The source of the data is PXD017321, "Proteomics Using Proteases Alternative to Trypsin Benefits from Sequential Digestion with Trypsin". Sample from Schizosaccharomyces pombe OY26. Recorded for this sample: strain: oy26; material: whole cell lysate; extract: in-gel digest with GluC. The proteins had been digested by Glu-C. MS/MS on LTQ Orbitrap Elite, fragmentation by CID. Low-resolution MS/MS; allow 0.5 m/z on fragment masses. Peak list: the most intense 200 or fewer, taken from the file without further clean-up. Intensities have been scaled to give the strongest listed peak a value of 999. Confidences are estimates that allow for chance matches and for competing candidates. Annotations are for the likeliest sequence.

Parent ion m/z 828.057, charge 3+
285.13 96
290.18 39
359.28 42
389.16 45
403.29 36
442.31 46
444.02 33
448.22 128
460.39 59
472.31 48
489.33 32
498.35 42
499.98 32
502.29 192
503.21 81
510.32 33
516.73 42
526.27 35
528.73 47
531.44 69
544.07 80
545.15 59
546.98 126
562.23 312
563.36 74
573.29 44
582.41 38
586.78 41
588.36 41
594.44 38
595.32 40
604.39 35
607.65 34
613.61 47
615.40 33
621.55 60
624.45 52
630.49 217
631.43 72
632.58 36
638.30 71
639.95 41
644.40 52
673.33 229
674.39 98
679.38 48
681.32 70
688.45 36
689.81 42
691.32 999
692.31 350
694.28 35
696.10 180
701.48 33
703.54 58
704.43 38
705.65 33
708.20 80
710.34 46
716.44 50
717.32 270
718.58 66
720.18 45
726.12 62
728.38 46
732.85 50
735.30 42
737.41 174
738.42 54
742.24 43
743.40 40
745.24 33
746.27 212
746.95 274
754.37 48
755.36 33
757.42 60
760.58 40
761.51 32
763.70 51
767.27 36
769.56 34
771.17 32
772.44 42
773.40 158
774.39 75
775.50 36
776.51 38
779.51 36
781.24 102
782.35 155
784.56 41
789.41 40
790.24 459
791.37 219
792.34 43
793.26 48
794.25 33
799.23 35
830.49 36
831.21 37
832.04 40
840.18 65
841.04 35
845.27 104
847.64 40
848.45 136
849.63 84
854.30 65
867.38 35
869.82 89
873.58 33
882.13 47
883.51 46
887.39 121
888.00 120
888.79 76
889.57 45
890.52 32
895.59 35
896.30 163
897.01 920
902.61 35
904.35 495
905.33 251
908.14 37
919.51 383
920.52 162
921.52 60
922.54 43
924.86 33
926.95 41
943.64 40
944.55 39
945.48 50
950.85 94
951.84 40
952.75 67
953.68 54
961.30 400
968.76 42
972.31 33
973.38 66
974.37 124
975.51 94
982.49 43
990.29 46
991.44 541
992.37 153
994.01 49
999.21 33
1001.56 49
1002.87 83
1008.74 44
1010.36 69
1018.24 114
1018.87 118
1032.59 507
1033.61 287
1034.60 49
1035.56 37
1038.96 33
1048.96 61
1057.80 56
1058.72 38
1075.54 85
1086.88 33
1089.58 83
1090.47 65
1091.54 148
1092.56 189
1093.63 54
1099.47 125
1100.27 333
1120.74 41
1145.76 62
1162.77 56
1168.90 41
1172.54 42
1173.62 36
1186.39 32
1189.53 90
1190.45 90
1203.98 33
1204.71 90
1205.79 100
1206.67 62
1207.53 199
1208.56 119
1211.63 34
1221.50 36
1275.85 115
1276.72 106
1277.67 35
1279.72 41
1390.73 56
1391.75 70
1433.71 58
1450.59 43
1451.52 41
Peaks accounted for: 285.13 = y2+, 448.22 = y3+, 562.23 = y4+, 691.32 = y5+, 904.35 = y7+, 991.44 = y8+, 1092.56 = y9+, 546.98 = y9++, 1207.53 = y10+, 1450.59 = y13+, 782.35 = y14++, 502.29 = b4+, 630.49 = b5+, 848.45 = b7+, 919.51 = b8+, 1032.59 = b9+, 1089.58 = b10+, 1204.71 = b11+, 1390.73 = b13+, 696.10 = b13++, 746.27 = b14++, 961.30 = b18++, 1018.24 = b19++, 1099.47 = b20++, 974.37 = y8-NH3+, 1189.53 = y10-H2O+, 1190.45 = y10-NH3+, 737.41 = b14-H2O++, 790.24 = y6+ or b15++, 887.39 = y7-NH3+ or b17-H2O++, 503.21 = b4+ M+1, 563.36 = y4+ M+1, 631.43 = b5+ M+1, 692.31 = y5+ M+1, 849.63 = b7+ M+1, 905.33 = y7+ M+1, 920.52 = b8+ M+1, 975.51 = y8-NH3+ M+1, 992.37 = y8+ M+1, 1033.61 = b9+ M+1, 1090.47 = b10+ M+1, 1093.63 = y9+ M+1, 1208.56 = y10+ M+1, 1451.52 = y13+ M+1
Candidate: KFLIQSMAIGDADTSNVENYHE [99%]
Molecular formula: C107H164N28O38S
Species: Schizosaccharomyces pombe
Peptide ends: one end was not made by the enzyme
Residues the ladder does not order: K1-I4, S6-M7, N16-V17, H21-E22